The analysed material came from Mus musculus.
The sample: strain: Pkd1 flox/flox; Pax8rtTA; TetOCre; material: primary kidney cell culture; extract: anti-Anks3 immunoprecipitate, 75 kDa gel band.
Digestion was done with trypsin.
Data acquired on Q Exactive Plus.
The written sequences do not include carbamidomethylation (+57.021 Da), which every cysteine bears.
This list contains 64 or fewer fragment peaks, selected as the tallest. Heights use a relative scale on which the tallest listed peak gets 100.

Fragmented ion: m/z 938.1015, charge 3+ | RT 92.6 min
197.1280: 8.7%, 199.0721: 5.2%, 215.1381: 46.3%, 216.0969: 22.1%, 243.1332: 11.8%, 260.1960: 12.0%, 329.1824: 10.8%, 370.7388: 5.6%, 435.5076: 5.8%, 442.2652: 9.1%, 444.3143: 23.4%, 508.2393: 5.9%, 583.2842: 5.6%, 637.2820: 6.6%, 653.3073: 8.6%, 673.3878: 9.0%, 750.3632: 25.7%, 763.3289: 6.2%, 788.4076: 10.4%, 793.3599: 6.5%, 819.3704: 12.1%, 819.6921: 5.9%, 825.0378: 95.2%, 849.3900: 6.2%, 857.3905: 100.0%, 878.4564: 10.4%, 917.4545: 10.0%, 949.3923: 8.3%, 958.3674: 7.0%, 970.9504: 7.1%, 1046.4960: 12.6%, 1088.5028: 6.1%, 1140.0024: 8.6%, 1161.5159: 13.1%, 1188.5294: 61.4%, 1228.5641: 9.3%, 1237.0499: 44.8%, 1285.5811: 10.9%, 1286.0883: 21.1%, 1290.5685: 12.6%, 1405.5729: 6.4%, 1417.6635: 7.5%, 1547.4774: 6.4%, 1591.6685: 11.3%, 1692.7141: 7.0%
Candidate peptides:
1. ELPPPSEEIKTGEDEDEEDNDALLK | 99%
Elemental formula: C118H186N28O51; Monoisotopic mass: 2811.2822 Da; Matched intensity: 77%; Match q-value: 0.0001; Protein: THO complex subunit 1 (Thoc1, Q8R3N6); Residues: 532-556; Organism: Mus musculus; Residues whose order the peaks leave open: E1-L2, S6-E7, E8-K10, G12-E13, N20-D21, A22-L23, L24-K25
Explained peaks: 260.1960 is y2+ | 444.3143 is y4+ | 673.3878 is y6+ | 788.4076 is y7+ | 917.4545 is y8+ | 1046.4960 is y9+ | 1161.5159 is y10+ | 1290.5685 is y11+ | 1405.5729 is y12+ | 1591.6685 is y14+ | 1692.7141 is y15+ | 1140.0024 is y20++ | 1188.5294 is y21++ | 1237.0499 is y22++ | 825.0378 is y22+++ | 1285.5811 is y23++ | 857.3905 is y23+++ | 243.1332 is b2+ | 750.3632 is b7+ | 637.2820 is y11-NH3++ | 215.1381 is a2+ | 508.2393 is int. PPPSE | 653.3073 is int. PPSEEI | 1286.0883 is y23++ M+1